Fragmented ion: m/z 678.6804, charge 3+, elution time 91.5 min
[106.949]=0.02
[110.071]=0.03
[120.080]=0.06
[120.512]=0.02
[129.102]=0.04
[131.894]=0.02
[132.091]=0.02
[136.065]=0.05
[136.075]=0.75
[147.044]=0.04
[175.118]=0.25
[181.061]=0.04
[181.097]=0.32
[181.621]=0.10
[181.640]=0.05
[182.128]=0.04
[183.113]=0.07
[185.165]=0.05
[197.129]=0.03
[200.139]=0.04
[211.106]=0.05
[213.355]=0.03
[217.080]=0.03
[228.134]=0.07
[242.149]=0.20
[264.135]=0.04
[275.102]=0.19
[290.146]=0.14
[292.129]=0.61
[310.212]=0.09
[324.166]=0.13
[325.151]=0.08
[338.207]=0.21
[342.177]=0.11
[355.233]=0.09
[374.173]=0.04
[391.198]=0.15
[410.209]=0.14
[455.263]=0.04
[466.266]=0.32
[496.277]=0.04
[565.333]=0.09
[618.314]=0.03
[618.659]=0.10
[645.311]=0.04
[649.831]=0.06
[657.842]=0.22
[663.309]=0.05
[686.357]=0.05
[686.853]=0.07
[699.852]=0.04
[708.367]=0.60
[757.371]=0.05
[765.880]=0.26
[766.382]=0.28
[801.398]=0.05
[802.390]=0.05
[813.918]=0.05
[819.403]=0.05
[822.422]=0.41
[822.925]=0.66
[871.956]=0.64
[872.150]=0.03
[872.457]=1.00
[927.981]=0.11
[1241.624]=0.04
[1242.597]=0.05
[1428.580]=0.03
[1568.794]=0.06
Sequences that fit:
1) YQVIDTPGILDRPFEDR (0.99)
Modifications: none
Explained intensity: 69%
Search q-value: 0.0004
Observed mass: 2033.019 Da
Residues whose order the peaks leave open: Y1-Q2, P7-D11, P13-E15
Interpreted peaks: y1 +R at 175.118, y2 +D at 290.146, y5 +PFE at 663.309, y6 +R at 819.403, y6++ at 410.209, y11++ at 657.842, y12++ +T at 708.367, y13++ +D at 765.880, y14++ +I at 822.422, y15++ +V at 871.956, b2 +YQ at 292.129, b3 +V at 391.198, y6-H2O at 801.398, y6-NH3 at 802.390, y12-NH3++ at 699.852, y13-NH3++ at 757.371, b2-NH3 at 275.102, b3-NH3 at 374.173, a2 at 264.135, internal-QV-CO at 200.139, internal-DT at 217.080, internal-QV at 228.134, internal-PGILD at 496.277, imm F at 120.080, imm Y at 136.075, y13++ M+1 at 766.382, y14++ M+1 at 822.925, y15++ M+1 at 872.457

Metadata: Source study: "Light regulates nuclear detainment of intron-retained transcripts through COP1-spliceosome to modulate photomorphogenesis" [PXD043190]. The sample analysed here came from Arabidopsis thaliana. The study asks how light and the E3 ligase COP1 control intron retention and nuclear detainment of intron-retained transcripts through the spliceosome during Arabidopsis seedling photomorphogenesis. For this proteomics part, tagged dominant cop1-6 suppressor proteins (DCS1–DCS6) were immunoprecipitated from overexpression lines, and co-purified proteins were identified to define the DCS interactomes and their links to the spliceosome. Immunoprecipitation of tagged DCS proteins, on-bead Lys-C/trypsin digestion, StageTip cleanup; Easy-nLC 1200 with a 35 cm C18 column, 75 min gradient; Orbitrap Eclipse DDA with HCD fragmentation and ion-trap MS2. Sample details: genotype: DCS3 overexpression (HA tag); treatment: immunoprecipitation bait DCS3 (HA tag). Enzyme used for proteolysis: trypsin. The fragments were produced by HCD.